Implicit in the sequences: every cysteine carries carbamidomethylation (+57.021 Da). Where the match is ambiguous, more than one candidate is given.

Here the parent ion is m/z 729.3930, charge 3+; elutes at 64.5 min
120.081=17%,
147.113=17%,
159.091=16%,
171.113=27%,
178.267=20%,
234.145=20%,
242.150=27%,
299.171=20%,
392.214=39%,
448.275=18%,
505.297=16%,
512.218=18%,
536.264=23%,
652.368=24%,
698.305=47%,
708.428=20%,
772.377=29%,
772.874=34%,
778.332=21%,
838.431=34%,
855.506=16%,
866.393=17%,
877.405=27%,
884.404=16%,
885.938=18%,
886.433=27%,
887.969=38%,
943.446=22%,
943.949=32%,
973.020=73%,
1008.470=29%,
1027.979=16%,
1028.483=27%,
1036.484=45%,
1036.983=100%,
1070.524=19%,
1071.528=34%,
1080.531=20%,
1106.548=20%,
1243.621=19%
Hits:
#1 LQGLVSFVVHSQDQIMTKR 0.90
Modifications: none
Molecular formula: C96H160N28O28S
Theoretical neutral mass: 2185.1678 Da
Share of listed intensity explained: 21%
Bonds covered: 5 of 18
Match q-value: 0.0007
Protein match: Glycine N-acyltransferase (Glyat, Q91XE0)
Protein positions: 239-257
Order taken from the database: L1-Q2, S6-V9, H10-R19
Explained peaks: y10 = 1243.621, y14^2 = 838.431, y15^2 = 887.969, y17^2 = 973.020, b2 = 242.150, b3 = 299.171, imm(F) = 120.081

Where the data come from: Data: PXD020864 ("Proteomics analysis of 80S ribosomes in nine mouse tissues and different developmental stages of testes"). The sample was sourced from Mus musculus. Recorded for this sample: material: kidney; time: adult; extract: 80S ribosome (monosome) proteins. Digest: trypsin. Acquired on Orbitrap Fusion Lumos with HCD.